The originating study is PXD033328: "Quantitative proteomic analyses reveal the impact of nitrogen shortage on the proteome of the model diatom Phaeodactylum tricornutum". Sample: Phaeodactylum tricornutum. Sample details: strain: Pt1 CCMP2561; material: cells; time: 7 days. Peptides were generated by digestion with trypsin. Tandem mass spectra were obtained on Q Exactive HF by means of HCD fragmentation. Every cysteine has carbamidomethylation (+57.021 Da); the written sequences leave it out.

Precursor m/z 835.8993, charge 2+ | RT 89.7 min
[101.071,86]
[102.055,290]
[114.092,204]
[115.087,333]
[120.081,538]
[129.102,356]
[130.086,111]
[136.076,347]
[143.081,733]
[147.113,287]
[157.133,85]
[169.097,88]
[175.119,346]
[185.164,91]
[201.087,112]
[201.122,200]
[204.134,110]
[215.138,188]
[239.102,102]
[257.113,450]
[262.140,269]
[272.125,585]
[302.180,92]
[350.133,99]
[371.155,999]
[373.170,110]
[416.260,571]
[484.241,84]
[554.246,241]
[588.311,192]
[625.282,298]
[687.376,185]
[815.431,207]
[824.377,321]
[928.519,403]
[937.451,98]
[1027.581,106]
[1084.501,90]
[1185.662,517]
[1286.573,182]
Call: AAELSDFLAQAYEDK [99%]
PTMs: none
Elemental formula: C74H111N17O27
Cleavages seen: 8 of 14
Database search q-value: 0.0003
Order not fixed by the main ion series: L4-F7, A9-Q10, Y12-E13
Matched peaks:
[101.071,86] <imm(Q)>
[102.055,290] <imm(E)>
[114.092,204] <?>
[115.087,333] <a2+>
[120.081,538] <imm(F)>
[129.102,356] <y1-H2O+>
[130.086,111] <y1-NH3+>
[136.076,347] <imm(Y)>
[143.081,733] <b2+>
[147.113,287] <y1+>
[157.133,85] <?>
[169.097,88] <?>
[175.119,346] <?>
[185.164,91] <?>
[201.087,112] <int(AE)>
[201.122,200] <int(LS)>
[204.134,110] <?>
[215.138,188] <?>
[239.102,102] <?>
[257.113,450] <?>
[262.140,269] <y2+>
[272.125,585] <b3+>
[302.180,92] <?>
[350.133,99] <int(SDF)>
[371.155,999] <?>
[373.170,110] <y3-H2O+>
[416.260,571] <?>
[484.241,84] <?>
[554.246,241] <y4+>
[588.311,192] <?>
[625.282,298] <y5+>
[687.376,185] <?>
[815.431,207] <?>
[824.377,321] <y7+>
[928.519,403] <?>
[937.451,98] <y8+>
[1027.581,106] <?>
[1084.501,90] <?>
[1185.662,517] <?>
[1286.573,182] <?>